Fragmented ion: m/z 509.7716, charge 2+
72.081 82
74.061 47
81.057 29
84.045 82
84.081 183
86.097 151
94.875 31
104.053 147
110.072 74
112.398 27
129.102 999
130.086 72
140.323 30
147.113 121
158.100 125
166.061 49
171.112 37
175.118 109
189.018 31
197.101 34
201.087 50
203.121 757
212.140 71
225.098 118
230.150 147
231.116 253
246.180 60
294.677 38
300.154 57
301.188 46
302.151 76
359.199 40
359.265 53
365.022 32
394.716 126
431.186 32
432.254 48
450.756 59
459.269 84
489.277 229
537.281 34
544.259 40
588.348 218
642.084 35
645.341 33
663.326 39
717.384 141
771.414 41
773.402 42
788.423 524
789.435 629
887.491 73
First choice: MVAEVGKER
Match probability: 0.99
Modified residues: none; Calculated mass: 1017.5277 Da; Precursor mass error: +0.9 ppm; Cleavages seen: 7 of 8; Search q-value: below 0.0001; From protein: Glycerol-3-phosphate dehydrogenase (BATR1942_02250, A0ABM5LUL1); Measured neutral mass: 1017.529 Da; Residues whose order the peaks leave open: K7-E8
Annotated peaks:
* 175.118 = y(1)
* 432.254 = y(3)
* 489.277 = y(4)
* 588.348 = y(5)
* 294.677 = y(5)^2
* 717.384 = y(6)
* 359.199 = y(6)^2
* 788.423 = y(7)
* 394.716 = y(7)^2
* 887.491 = y(8)
* 231.116 = b(2)
* 302.151 = b(3)
* 203.121 = a(2)
* 171.112 = internal-VA
* 201.087 = internal-AE
* 300.154 = internal-VAE
* 72.081 = imm(V)
* 84.045 = imm(E-H2O)
* 84.081 = imm(K-NH3)
* 104.053 = imm(M)
Likely co-fragmented peptide: TKAETELVK (2+), giving y(1) 147.113, b(2) 230.150, y(2) 246.180, b(3) 301.188, y(3) 359.265, b(7) 773.402, y(7) 789.435

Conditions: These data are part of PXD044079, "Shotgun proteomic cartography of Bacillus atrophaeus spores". Biological source: Bacillus atrophaeus ATCC 9372. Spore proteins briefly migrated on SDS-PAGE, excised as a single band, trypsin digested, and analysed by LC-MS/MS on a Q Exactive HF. Sample conditions: strain: ATCC 9372; material: spores; extract: SDS-PAGE single band, trypsin digest. Protease for the digest: trypsin. MS instrument: Q Exactive HF.